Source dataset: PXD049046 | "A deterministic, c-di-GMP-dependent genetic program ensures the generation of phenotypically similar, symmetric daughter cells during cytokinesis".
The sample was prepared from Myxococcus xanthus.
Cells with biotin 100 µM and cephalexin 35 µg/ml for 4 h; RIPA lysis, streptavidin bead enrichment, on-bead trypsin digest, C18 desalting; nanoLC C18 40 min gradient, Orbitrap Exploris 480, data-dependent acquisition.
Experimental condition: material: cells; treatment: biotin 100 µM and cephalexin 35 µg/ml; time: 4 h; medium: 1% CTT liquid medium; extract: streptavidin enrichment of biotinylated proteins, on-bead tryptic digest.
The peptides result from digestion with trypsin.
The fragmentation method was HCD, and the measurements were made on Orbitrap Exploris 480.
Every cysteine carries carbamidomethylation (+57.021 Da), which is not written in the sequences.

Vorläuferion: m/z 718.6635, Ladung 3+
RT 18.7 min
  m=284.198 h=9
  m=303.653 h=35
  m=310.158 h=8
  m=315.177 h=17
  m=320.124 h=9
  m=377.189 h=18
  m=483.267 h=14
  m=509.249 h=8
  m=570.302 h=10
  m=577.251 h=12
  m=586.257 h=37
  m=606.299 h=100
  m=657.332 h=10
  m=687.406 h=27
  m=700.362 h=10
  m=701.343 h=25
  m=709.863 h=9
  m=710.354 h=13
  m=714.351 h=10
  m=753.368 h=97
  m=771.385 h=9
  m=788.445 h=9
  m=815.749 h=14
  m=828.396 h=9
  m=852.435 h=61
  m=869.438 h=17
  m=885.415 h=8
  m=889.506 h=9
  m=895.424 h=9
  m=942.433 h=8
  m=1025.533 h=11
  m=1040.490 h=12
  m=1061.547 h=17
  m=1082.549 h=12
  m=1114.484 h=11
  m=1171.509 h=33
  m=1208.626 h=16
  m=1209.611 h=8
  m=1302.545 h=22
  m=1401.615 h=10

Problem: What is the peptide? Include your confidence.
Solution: RSAPASSGGGGGGDGMVFPNYGR - 99%

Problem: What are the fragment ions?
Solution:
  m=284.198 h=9 ?
  m=303.653 h=35 y5 2+
  m=310.158 h=8 ?
  m=315.177 h=17 b3
  m=320.124 h=9 ?
  m=377.189 h=18 y6 2+
  m=483.267 h=14 b5
  m=509.249 h=8 y4
  m=570.302 h=10 b6
  m=577.251 h=12 b15-H2O 2+
  m=586.257 h=37 b15 2+
  m=606.299 h=100 y5
  m=657.332 h=10 b7
  m=687.406 h=27 ?
  m=700.362 h=10 ?
  m=701.343 h=25 ?
  m=709.863 h=9 ?
  m=710.354 h=13 ?
  m=714.351 h=10 b8
  m=753.368 h=97 y6
  m=771.385 h=9 ?
  m=788.445 h=9 ?
  m=815.749 h=14 ?
  m=828.396 h=9 b10
  m=852.435 h=61 y7
  m=869.438 h=17 ?
  m=885.415 h=8 b11
  m=889.506 h=9 ?
  m=895.424 h=9 ?
  m=942.433 h=8 b12
  m=1025.533 h=11 ?
  m=1040.490 h=12 y9
  m=1061.547 h=17 ?
  m=1082.549 h=12 ?
  m=1114.484 h=11 b14
  m=1171.509 h=33 b15
  m=1208.626 h=16 ?
  m=1209.611 h=8 ?
  m=1302.545 h=22 b16
  m=1401.615 h=10 b17

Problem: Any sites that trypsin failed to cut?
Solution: No cut occurred after R1, so the count is 1.

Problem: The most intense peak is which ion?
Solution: m/z 606.299, ion y5, the last 5 residues (PNYGR), charge 1+.

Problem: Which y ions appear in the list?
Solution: y4, y5, y6, y7 and y9.

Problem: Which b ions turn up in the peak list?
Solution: b3, b5, b6, b7, b8, b10, b11, b12, b14, b15, b16 and b17.